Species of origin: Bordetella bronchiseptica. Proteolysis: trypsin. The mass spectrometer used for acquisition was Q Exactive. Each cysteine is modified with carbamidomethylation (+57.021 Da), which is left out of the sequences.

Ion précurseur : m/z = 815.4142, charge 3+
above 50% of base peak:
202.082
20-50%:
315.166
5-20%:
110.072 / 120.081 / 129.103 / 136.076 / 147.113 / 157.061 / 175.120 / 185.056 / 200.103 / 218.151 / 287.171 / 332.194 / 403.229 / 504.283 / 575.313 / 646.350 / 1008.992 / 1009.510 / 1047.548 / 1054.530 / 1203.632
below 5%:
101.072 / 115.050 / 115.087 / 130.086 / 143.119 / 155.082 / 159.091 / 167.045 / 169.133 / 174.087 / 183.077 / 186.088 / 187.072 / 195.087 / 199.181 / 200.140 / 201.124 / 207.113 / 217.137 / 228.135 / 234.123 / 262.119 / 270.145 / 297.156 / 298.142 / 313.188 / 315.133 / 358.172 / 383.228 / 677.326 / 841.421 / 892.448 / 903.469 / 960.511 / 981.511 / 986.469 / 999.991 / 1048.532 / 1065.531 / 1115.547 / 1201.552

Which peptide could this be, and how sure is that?
SNIISFTHGFHGVSGGSLAATANAK
Conf.: high

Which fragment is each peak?
110.07: imm. H, 115.05: int(GG), 120.08: imm. F, 129.10: y1-H2O, 130.09: y1-NH3, 147.11: y1, 174.09: a2, 185.06: b2-NH3, 186.09: int(AN), 195.09: int(HG), 200.14: y2-H2O, 201.12: y2-NH3, 202.08: b2, 218.15: y2, 228.14: int(NI), 287.17: a3, 297.16: b3-H2O, 298.14: b3-NH3, 315.17: b3, 332.19: y3, 358.17: int(ATAN), 403.23: y4, 504.28: y5, 575.31: y6, 646.35: y7, 841.42: y18++, 960.51: y11, 999.99: y21-H2O++, 1008.99: y21++, 1047.55: y12, 1048.53: b22-NH3++, 1065.53: y22++, 1203.63: y14

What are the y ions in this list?
y1, y2, y3, y4, y5, y6, y7, y11, y12, y14, y18, y21 and y22.

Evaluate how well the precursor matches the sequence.
Error -1.5 ppm vs. calculated m/z 815.4154.

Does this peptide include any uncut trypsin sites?
It has none.

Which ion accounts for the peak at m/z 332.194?
m/z 332.194 is due to y3, that is, the last 3 residues (NAK), charge 1+.